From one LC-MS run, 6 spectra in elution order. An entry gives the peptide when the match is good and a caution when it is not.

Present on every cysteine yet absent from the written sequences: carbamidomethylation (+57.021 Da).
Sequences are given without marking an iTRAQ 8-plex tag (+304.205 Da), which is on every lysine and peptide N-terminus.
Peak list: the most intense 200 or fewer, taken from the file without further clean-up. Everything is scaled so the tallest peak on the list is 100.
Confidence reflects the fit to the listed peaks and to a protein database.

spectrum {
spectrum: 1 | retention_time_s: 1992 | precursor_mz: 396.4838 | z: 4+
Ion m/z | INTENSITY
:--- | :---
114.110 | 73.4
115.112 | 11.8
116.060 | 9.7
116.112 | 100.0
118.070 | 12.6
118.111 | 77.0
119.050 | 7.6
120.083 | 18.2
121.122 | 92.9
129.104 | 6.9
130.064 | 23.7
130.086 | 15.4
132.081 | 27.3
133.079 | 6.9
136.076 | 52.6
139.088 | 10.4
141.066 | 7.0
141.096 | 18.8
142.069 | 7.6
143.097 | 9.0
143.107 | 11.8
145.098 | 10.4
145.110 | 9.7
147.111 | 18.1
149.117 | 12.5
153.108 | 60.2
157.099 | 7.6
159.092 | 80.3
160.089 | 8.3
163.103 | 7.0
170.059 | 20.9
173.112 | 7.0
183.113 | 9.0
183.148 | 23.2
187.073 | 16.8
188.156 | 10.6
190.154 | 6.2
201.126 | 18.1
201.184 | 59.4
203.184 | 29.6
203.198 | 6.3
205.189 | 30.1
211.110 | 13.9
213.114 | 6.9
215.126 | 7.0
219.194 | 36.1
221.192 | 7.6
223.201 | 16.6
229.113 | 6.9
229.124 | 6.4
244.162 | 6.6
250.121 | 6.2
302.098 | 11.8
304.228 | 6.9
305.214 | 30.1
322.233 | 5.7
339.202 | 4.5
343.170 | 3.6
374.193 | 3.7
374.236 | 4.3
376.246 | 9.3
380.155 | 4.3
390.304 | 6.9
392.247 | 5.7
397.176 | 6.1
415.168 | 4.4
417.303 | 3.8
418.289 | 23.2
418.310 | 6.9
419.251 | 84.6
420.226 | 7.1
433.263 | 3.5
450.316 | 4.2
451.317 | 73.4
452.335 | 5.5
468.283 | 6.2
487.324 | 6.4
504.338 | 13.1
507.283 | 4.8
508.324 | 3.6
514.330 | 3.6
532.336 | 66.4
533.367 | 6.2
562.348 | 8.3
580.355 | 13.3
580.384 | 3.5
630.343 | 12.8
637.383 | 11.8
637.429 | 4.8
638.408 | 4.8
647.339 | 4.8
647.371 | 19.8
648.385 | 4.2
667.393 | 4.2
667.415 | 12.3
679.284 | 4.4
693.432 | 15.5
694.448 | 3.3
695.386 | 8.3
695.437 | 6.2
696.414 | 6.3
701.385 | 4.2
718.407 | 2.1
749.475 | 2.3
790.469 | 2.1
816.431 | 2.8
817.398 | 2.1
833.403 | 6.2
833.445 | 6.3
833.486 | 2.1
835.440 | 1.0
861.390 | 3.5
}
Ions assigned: 114.110 [tag reporter], 115.112 [tag reporter], 116.112 [tag reporter], 118.111 [tag reporter], 121.122 [tag reporter], 159.092 [immonium W], 302.098 [int DAD], 305.214 [cleaved tag], 419.251 [b1], 433.263 [y4^2], 451.317 [y1], 504.338 [a2], 514.330 [b2-H2O], 532.336 [b2], 630.343 [b3-NH3], 647.371 [b3], 701.385 [b4-NH3], 718.407 [b4], 833.445 [b5]
Match: NLDADIWK, 0.45

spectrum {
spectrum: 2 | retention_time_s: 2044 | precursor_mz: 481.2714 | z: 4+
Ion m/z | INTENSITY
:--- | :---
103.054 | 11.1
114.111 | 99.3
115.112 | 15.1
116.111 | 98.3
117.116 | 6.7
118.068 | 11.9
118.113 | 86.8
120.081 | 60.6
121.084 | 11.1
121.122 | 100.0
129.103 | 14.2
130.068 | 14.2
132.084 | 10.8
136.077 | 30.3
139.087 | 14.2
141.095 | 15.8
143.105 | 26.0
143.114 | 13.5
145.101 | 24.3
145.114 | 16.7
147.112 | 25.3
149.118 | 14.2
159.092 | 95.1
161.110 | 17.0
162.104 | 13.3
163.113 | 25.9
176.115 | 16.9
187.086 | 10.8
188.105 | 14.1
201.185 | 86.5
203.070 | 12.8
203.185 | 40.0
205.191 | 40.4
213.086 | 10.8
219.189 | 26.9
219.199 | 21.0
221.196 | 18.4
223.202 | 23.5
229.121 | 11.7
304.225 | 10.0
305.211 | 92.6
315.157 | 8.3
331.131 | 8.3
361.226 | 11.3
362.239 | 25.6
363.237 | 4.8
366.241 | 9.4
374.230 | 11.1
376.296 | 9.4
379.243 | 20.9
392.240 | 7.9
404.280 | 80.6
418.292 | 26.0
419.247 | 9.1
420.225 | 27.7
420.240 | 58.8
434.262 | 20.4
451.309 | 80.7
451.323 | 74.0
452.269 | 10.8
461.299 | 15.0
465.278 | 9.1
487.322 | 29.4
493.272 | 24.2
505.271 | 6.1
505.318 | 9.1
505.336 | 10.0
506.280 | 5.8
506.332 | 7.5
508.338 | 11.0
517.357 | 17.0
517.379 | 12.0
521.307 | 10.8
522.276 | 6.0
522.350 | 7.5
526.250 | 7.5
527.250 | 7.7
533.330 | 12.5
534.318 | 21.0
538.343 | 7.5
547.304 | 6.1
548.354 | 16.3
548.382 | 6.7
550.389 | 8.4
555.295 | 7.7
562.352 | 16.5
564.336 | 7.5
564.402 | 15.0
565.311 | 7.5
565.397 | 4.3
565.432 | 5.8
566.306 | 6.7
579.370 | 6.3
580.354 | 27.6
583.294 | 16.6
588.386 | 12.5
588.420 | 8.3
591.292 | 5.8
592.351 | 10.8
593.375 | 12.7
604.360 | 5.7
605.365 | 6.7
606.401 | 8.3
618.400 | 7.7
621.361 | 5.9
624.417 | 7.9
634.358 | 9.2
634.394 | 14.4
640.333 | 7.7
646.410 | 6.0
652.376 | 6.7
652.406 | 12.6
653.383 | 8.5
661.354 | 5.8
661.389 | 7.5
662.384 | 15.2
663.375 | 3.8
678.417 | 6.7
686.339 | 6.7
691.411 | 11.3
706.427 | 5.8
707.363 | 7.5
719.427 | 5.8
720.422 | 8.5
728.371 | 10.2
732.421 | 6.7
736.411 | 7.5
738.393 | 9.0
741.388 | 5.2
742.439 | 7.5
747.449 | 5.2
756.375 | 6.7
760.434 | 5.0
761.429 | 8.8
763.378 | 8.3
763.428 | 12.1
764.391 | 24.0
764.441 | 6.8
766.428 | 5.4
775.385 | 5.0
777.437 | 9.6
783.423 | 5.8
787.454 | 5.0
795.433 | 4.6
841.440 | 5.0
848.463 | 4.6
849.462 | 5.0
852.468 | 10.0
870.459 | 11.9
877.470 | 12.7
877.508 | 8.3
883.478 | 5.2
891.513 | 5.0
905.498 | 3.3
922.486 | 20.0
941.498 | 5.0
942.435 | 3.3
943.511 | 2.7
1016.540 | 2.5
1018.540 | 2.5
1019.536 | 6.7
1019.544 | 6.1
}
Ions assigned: 114.111 [tag reporter], 115.112 [tag reporter], 116.111 [tag reporter], 117.116 [tag reporter], 118.113 [tag reporter], 121.122 [tag reporter], 404.280 [b1], 451.323 [y1], 487.322 [b2-H2O], 505.336 [b2], 562.352 [y2-H2O], 580.354 [y2], 624.417 [a3], 634.394 [b3-H2O], 652.406 [b3], 777.437 [y4-H2O], 852.468 [b5-H2O], 870.459 [b5], 941.498 [b6]
Match: VTFMSAVSSQEK, 0.45

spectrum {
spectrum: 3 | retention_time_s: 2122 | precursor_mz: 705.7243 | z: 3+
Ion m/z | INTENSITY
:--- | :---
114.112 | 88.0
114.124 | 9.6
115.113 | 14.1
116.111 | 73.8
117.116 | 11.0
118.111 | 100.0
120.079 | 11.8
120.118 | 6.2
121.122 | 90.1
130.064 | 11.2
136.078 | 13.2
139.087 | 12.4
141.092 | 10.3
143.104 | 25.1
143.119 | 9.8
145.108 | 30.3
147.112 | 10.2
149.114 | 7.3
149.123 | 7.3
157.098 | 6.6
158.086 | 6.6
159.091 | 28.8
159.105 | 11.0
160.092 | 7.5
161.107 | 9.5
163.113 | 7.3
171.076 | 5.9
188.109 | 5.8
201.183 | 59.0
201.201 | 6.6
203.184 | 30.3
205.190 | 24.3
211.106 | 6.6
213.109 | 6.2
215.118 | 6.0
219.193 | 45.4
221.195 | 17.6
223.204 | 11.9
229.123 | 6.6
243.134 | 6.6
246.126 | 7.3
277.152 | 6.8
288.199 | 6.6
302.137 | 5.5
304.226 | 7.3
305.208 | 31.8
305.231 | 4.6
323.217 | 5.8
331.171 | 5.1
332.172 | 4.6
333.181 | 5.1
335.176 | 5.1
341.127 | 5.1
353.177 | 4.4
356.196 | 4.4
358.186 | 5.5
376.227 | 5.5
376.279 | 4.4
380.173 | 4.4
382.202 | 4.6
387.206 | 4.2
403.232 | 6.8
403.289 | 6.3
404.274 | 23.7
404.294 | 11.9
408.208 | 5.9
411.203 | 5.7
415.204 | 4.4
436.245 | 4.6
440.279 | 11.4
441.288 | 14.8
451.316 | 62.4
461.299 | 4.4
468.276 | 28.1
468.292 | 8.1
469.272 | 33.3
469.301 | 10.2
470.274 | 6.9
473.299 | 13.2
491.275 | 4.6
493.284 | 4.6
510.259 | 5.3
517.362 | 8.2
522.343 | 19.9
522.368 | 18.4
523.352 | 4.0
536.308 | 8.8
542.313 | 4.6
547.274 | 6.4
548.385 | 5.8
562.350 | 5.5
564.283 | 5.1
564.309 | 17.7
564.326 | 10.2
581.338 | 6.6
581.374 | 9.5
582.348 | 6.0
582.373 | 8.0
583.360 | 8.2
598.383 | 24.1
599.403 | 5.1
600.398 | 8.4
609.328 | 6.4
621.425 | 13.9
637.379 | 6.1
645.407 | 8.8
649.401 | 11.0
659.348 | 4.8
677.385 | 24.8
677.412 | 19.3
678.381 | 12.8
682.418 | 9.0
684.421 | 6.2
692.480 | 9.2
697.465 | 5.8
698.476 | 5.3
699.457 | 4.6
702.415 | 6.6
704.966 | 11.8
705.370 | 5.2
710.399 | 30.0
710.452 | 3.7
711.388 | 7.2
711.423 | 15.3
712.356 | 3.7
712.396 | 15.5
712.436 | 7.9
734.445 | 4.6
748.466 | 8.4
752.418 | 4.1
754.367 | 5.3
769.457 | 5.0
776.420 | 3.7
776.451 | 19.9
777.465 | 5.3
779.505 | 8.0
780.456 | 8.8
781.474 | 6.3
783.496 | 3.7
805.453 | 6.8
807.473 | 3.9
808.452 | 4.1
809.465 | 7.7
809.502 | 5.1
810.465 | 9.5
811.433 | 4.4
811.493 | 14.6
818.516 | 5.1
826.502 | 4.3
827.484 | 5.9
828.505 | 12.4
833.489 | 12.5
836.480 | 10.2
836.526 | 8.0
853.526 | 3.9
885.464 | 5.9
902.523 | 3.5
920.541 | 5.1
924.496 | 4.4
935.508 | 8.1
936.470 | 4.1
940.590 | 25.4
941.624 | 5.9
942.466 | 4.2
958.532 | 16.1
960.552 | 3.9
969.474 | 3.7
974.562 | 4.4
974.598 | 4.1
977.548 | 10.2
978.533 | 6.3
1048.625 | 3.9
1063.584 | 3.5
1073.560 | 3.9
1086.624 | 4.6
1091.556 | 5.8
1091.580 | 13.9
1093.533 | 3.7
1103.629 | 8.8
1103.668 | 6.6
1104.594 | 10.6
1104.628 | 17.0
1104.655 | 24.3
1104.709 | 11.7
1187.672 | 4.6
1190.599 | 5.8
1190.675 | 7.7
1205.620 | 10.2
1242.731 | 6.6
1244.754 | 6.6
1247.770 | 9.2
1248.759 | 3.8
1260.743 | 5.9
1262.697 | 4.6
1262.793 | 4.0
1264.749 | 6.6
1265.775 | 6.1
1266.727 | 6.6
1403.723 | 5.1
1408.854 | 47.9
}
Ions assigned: none made
Match: no confident match

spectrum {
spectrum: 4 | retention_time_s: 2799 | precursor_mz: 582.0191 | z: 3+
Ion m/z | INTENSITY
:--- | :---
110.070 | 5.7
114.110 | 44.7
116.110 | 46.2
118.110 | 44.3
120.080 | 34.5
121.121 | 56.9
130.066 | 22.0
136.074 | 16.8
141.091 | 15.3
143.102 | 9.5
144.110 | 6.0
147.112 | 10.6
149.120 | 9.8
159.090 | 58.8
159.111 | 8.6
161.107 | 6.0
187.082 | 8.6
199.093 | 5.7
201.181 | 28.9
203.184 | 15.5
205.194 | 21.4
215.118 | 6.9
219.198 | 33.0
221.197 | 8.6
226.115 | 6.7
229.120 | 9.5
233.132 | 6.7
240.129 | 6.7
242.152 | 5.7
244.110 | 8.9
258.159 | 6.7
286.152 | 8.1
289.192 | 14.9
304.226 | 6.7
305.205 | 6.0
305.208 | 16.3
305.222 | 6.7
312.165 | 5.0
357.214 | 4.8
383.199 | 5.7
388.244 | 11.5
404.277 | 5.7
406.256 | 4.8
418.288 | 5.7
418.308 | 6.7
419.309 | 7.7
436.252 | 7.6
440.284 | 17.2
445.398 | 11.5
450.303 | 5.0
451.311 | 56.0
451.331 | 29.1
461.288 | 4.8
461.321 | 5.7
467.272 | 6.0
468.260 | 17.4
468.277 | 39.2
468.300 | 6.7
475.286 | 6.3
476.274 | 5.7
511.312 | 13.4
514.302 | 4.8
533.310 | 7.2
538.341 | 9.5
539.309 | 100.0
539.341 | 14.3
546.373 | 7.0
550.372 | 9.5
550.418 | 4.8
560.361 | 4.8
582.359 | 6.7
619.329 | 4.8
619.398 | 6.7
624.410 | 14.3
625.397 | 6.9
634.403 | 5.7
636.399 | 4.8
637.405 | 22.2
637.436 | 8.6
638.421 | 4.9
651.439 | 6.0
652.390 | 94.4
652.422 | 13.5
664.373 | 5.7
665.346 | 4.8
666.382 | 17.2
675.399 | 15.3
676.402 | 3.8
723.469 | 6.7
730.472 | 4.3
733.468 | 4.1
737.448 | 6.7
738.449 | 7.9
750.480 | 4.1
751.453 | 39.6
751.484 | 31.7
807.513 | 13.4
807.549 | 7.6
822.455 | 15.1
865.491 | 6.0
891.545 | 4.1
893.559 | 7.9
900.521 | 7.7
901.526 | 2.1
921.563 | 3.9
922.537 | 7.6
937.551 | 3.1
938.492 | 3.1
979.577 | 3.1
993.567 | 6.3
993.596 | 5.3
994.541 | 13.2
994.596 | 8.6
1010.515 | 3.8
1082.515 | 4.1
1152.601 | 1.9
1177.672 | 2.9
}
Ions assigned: 114.110 [tag reporter], 116.110 [tag reporter], 118.110 [tag reporter], 121.121 [tag reporter], 136.074 [immonium Y], 159.090 [immonium W], 305.208 [cleaved tag], 440.284 [a1], 451.311 [y1], 468.277 [b1], 511.312 [a2], 539.309 [b2], 550.372 [y2], 619.398 [y3-H2O], 624.410 [a3], 637.405 [y3], 652.390 [b3], 733.468 [y4-NH3], 750.480 [y4], 751.453 [b4], 807.513 [y5], 937.551 [b5], 993.596 [y6], 994.541 [b6]
Match: YALVWGLSVK, 0.80

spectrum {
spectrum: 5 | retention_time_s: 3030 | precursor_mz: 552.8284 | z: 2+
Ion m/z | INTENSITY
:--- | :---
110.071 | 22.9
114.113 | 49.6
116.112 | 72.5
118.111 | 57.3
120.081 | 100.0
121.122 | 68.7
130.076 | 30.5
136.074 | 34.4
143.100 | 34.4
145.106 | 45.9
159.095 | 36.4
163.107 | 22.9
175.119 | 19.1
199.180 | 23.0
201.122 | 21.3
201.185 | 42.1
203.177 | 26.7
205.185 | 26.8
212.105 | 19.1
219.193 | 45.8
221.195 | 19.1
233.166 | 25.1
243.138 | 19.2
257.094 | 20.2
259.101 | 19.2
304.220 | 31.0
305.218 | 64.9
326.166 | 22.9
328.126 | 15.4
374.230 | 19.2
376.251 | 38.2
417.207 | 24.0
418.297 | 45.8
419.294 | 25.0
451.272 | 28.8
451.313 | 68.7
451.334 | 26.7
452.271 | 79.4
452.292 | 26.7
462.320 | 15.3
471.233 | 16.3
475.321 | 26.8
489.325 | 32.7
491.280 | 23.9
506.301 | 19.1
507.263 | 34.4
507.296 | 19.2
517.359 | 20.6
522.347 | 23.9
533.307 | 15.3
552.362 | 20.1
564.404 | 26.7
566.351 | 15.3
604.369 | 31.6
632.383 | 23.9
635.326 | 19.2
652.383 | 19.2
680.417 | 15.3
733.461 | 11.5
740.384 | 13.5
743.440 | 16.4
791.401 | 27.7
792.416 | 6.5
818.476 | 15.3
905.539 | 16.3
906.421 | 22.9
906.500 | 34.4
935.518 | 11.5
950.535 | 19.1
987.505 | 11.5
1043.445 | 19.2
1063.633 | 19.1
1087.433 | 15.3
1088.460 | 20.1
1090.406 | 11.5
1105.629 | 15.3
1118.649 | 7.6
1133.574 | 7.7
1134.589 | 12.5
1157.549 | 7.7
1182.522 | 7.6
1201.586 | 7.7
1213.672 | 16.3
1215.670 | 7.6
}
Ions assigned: none made
Match: no peptide assigned

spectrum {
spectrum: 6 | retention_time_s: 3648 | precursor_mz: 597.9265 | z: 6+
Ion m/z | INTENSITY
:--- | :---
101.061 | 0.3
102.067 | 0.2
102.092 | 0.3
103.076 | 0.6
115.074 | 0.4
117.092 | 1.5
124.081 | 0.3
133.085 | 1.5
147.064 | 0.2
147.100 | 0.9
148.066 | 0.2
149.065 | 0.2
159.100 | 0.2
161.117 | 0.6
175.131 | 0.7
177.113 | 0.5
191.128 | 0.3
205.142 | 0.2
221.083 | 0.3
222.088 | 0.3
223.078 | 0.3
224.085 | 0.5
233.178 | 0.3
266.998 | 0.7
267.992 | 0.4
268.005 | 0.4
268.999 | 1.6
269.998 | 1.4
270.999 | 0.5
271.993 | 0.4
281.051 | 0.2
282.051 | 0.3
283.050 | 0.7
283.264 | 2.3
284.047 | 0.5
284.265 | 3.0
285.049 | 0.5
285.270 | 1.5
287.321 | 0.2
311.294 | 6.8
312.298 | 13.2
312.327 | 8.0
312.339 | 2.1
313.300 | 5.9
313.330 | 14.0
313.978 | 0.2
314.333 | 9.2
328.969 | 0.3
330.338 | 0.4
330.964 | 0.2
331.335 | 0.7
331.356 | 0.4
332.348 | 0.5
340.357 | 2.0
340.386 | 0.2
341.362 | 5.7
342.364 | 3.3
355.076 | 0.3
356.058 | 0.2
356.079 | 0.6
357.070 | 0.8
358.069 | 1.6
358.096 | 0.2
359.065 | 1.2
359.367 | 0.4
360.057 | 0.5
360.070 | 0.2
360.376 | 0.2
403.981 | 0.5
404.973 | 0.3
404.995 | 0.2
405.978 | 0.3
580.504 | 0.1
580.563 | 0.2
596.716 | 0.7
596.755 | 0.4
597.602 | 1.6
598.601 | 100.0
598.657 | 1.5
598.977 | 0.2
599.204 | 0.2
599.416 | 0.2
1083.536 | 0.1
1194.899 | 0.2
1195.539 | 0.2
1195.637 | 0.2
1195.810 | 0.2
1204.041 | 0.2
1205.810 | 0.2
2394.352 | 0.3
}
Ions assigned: none made
Match: none found

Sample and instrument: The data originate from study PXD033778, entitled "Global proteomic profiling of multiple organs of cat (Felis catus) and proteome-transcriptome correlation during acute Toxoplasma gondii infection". Sample origin: Felis catus. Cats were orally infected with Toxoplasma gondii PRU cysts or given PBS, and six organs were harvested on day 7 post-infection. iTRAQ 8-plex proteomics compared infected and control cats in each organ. Sample conditions: time: 7 days post-infection. Protease for the digest: trypsin. Spectra were acquired on TripleTOF 5600.